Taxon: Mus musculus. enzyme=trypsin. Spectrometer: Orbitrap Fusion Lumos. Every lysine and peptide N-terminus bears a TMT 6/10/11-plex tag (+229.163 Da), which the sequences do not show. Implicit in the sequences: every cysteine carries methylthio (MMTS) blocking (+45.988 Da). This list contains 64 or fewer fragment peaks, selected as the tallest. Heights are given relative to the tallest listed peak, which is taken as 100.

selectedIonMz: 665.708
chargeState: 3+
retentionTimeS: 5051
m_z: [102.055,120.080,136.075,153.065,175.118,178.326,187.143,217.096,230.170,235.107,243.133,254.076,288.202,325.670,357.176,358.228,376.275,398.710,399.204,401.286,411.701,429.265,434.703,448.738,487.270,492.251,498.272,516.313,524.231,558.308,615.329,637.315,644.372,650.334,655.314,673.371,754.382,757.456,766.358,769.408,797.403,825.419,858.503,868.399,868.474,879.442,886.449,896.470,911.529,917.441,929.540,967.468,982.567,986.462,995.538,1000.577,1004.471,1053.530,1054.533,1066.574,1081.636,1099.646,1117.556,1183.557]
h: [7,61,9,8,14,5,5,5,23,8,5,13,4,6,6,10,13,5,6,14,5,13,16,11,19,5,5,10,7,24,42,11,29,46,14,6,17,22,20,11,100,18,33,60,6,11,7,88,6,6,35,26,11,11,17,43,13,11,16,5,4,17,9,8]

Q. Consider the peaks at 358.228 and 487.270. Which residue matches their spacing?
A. A difference of 129.042 is observed; it matches glutamate (E), residue mass 129.043.

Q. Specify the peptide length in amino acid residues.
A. 15 amino acid residues.

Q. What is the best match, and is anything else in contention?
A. QEYFVVAATLQDIIR, probability 0.99

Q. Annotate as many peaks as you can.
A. 797.403 -> b4+ | 896.470 -> b5+ | 120.080 -> imm. F | 650.334 -> b3+ | 1000.577 -> y9+ | 929.540 -> y8+ | 858.503 -> y7+ | 644.372 -> y5+ | 230.170 -> cleaved tag | 757.456 -> y6+ | 487.270 -> b2+ | 995.538 -> b6+ | 1099.646 -> y10+ | 401.286 -> y3+ | 175.118 -> y1+ | 982.567 -> y9-H2O+ | 769.408 -> a4+ | 879.442 -> b5-NH3+ | 516.313 -> y4+ | 358.228 -> b1+ | 136.075 -> imm. Y | 102.055 -> imm. E | 868.474 -> a5+ | 357.176 -> internal LQD | 911.529 -> y8-H2O+ | 1066.574 -> b7+ | 1081.636 -> y10-H2O+ | 288.202 -> y2+
Looks chimeric with: GLGTDEDSLIEIICSR/3 at m/z 666.00, with 524.231 -> y4+ | 637.315 -> y5+ | 673.371 -> b5+ | 766.358 -> y6+ | 917.441 -> b7+ | 1004.471 -> b8+ | 1117.556 -> b9+